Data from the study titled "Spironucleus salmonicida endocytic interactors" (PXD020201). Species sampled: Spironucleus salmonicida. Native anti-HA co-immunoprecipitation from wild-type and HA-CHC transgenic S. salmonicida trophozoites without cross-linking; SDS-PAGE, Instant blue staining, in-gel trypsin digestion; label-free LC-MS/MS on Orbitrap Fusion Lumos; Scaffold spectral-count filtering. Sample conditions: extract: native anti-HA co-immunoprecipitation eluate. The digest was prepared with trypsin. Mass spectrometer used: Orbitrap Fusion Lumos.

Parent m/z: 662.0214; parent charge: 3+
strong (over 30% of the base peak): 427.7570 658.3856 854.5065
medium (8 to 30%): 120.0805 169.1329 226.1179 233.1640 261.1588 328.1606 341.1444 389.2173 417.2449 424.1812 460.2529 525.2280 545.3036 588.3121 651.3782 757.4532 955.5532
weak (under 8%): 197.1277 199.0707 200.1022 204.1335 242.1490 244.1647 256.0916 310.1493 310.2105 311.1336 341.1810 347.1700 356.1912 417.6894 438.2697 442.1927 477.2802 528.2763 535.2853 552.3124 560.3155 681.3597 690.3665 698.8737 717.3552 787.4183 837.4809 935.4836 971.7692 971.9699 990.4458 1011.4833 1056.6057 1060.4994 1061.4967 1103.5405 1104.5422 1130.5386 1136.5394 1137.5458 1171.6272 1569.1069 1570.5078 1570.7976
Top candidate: FLQAQPQDTTPVLQNVGK (99%)
Formula: C88H142N24O28 | Calculated monoisotopic mass: 1983.0425 Da | From protein: glutamate--tRNA ligase (SS50377_11077, V6LYG6) | Residues: 142-159 | Neutral mass: 1983.042 Da
Peak annotations:
* 120.0805 = Imm-F
* 169.1329 = int(PV-CO)
* 197.1277 = int(PV)
* 200.1022 = int(QA)
* 204.1335 = y2
* 226.1179 = int(QP)
* 233.1640 = a2
* 242.1490 = int(LQ)
* 261.1588 = b2
* 310.2105 = int(PVL)
* 328.1606 = int(QAQ)
* 341.1444 = int(PQD)
* 356.1912 = int(LQN)
* 389.2173 = b3
* 417.2449 = y4
* 427.7570 = y8 2+
* 438.2697 = int(PVLQ)
* 442.1927 = int(PQDT)
* 460.2529 = b4
* 528.2763 = y5-NH3
* 545.3036 = y5
* 552.3124 = int(PVLQN)
* 560.3155 = a5
* 588.3121 = b5
* 651.3782 = int(PVLQNV)
* 658.3856 = y6
* 690.3665 = y13-NH3 2+
* 698.8737 = y13 2+
* 757.4532 = y7
* 837.4809 = y8-NH3
* 854.5065 = y8
* 955.5532 = y9
* 1011.4833 = b9-H2O
* 1056.6057 = y10
* 1130.5386 = b10
* 1171.6272 = y11